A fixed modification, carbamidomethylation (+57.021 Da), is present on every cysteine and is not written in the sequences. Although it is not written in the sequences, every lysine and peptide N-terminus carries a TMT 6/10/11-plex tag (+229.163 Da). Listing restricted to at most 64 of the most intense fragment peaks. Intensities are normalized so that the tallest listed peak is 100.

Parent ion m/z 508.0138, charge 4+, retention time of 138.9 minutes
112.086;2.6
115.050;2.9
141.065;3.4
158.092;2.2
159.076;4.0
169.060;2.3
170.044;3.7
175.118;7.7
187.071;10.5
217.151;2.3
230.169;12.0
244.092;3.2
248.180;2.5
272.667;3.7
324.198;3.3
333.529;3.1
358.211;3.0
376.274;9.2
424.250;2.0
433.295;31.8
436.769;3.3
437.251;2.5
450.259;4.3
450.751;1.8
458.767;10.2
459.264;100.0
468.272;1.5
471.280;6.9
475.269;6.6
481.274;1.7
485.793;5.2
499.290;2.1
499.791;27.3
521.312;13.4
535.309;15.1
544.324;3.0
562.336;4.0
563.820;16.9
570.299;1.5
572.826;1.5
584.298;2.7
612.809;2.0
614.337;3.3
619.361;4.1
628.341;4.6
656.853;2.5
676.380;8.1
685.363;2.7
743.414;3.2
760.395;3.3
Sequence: KGGGGGS(ph)GAGEGGEGK
Confidence in the match: 99%
Mods: phosphorylation on S7; Chemical formula: C72[13C]12H141N21[15N]3O31P; Theoretical neutral mass: 2028.0246 Da; Cleavages seen: 8 of 15; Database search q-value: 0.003; Protein's organism: Chlamydomonas reinhardtii
Peaks accounted for: 433.295 [y2]; 499.791 [b8-H3PO4^2]; 563.820 [b10-H3PO4^2]; 535.309 [b9-H3PO4^2]; 230.169 [whole tag]; 376.274 [y1]; 676.380 [y5]; 471.280 [b7-H3PO4^2]; 628.341 [b11-H3PO4^2]; 619.361 [y4]; 562.336 [y3]; 272.667 [y3-H2O^2]; 436.769 [b6^2]; 244.092 [internal GEG]; 544.324 [y3-H2O]; 685.363 [b13-H3PO4^2]; 584.298 [b9^2]; 656.853 [b12-H3PO4^2]; 217.151 [y2^2]; 612.809 [b10^2]

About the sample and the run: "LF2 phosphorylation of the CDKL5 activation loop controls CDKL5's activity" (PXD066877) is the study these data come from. Derived from Chlamydomonas reinhardtii. Flagella proteins separated by SDS-PAGE, in-gel trypsin digestion, TMT 6-plex labelling, high-pH reversed-phase fractionation (8 fractions) or Fe-NTA phosphopeptide enrichment; nanoLC C18 on Q Exactive Plus or Orbitrap Fusion. Sample conditions: method: TMT 6-plex, Q Exactive Plus. The protease here was trypsin. MS/MS fragmentation: HCD.